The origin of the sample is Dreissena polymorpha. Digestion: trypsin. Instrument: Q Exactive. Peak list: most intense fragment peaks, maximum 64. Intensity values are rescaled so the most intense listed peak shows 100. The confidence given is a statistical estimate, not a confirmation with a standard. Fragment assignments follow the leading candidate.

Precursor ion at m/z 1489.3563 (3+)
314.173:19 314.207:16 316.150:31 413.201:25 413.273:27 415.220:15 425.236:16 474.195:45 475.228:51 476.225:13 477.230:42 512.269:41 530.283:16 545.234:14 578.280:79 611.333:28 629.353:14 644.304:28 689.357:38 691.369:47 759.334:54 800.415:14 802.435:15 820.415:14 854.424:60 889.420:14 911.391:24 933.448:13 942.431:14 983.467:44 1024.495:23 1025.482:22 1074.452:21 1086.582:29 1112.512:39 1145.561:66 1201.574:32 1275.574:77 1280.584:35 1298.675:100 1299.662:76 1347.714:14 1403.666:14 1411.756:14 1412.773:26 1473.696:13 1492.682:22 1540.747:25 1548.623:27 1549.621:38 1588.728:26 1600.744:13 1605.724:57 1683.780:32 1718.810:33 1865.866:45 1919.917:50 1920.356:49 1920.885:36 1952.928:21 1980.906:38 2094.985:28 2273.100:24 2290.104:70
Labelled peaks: 477.230 (y4+), 578.280 (y5+), 691.369 (y6+), 854.424 (y7+), 983.467 (y8+), 1112.512 (y9+), 1275.574 (y10+), 1403.666 (y11+), 1605.724 (y13+), 1718.810 (y14+), 1865.866 (y15+), 933.448 (y15++), 1980.906 (y16+), 2290.104 (y19+), 1145.561 (y19++), 314.207 (b3+), 413.273 (b4+), 629.353 (b6+), 2273.100 (y19-NH3+), 611.333 (b6-H2O+), 314.173 (internal VVD), 316.150 (internal VDT), 413.201 (internal VDTP), 415.220 (internal TVVD), 425.236 (internal PVID), 474.195 (internal PGFGD), 545.234 (internal PGFGDA)
Sequences that fit:
- LTVVDTPGFGDAVDNSNC[Carbamidomethyl]WQPVIDFIDSKYEEYLTNESK - 90%
Mods: carbamidomethylation on C18
Mass error: -2.5 ppm
Backbone bonds with an ion: 16 of 38
Protein match: Septin-7 (DPMN_193082, A0A9D3Y618)
Location: 171-209
Taxon: Dreissena polymorpha
Observed mass: 4465.047 Da
Order not fixed by the main ion series: L1-V3, D5-T6, P7-Q20, P21-I23, D27-S28, N36-K39